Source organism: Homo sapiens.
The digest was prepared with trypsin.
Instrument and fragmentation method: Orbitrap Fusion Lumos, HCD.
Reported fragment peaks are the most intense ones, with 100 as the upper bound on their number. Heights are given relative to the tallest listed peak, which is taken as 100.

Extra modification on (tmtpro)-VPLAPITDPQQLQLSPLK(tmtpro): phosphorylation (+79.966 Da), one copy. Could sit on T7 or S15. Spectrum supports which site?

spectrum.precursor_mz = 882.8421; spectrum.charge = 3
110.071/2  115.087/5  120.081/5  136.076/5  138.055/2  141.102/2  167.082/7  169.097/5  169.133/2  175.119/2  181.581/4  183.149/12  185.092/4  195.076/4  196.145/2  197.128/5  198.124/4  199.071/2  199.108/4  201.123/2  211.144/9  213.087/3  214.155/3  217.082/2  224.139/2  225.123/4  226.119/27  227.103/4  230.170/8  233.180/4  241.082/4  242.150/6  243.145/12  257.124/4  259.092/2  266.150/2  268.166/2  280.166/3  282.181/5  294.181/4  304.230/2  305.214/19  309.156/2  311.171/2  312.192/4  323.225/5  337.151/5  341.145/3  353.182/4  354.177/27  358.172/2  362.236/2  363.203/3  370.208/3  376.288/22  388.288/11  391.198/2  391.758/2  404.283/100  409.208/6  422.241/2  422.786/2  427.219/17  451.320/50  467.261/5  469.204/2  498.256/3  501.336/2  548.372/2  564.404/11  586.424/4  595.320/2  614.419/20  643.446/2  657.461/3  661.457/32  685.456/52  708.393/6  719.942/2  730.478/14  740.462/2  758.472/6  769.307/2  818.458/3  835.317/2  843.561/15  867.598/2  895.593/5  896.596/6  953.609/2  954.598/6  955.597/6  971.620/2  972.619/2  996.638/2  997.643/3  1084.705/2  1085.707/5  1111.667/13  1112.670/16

The answer is S15, corresponding to (tmtpro)-VPLAPITDPQQLQLS(ph)PLK(tmtpro). Localization to S15 is in line with b7 at 996.638 and b8 at 1111.667; localization to T7 is not.

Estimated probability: 99%
Assignments:
* 141.102 = internal AP-CO
* 169.097 = internal AP
* 183.149 = internal PL-CO
* 185.092 = internal DP-CO
* 198.124 = internal PQ-CO
* 199.071 = internal TD-H2O
* 211.144 = internal PL
* 213.087 = internal DP
* 214.155 = internal QL-CO
* 217.082 = internal TD
* 226.119 = internal PQ
* 242.150 = internal QL
* 257.124 = internal QQ
* 282.181 = internal PLA
* 294.181 = internal PIT-H2O
* 305.214 = intact tag
* 312.192 = internal PIT
* 341.145 = internal DPQ
* 354.177 = internal PQQ
* 370.208 = internal QQL
* 376.288 = a1
* 404.283 = b1
* 427.219 = internal PITD
* 451.320 = y1
* 467.261 = internal PQQL
* 469.204 = internal DPQQ
* 501.336 = b2
* 564.404 = y2
* 586.424 = a3
* 595.320 = internal PQQLQ
* 614.419 = b3
* 643.446 = y3-H2O
* 657.461 = a4
* 661.457 = y3
* 685.456 = b4
* 730.478 = y4-H3PO4
* 843.561 = y5-H3PO4
* 867.598 = a6
* 895.593 = b6
* 896.596 = b6 isotope
* 971.620 = y6-H3PO4
* 972.619 = y6-H3PO4 isotope
* 996.638 = b7
* 1084.705 = y7-H3PO4
* 1111.667 = b8
* 1112.670 = b8 isotope